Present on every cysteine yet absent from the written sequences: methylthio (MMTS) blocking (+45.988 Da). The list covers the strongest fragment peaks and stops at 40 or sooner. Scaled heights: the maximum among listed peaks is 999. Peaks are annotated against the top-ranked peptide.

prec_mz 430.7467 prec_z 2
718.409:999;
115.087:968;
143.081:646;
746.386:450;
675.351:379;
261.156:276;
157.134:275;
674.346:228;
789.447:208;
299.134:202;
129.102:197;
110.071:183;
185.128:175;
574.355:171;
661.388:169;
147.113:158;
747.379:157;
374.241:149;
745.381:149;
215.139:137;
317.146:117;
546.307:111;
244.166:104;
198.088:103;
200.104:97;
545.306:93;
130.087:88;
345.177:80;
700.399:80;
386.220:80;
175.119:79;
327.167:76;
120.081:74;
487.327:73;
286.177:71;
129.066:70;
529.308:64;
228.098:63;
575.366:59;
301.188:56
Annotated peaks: 147.113 [y1]; 261.156 [y2]; 374.241 [y3]; 487.327 [y4]; 244.166 [y4++]; 574.355 [y5]; 661.388 [y6]; 718.409 [y7]; 789.447 [y8]; 143.081 [b2]; 200.104 [b3]; 129.102 [y1-H2O]; 130.087 [y1-NH3]; 700.399 [y7-H2O]; 386.220 [y8-H2O++]; 115.087 [a2]; 129.066 [internal AG]; 345.177 [internal GSSL]
Best match: AAGSSLLNK
Probability: 99%
Modifications: none
Molecular formula: C36H65N11O13
Share of listed intensity explained: 58%
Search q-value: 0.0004
Protein's organism: Rattus norvegicus
Neutral mass: 859.479 Da

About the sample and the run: Sample organism: Rattus norvegicus. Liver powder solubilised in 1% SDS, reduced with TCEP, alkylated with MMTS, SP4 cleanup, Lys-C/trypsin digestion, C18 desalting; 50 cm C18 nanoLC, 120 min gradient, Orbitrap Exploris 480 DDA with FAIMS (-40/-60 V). Recorded for this sample: strain: BXH6 recombinant inbred; material: liver; genotype: wild type. Digestion enzyme: trypsin. These are HCD spectra acquired on Orbitrap Exploris 480.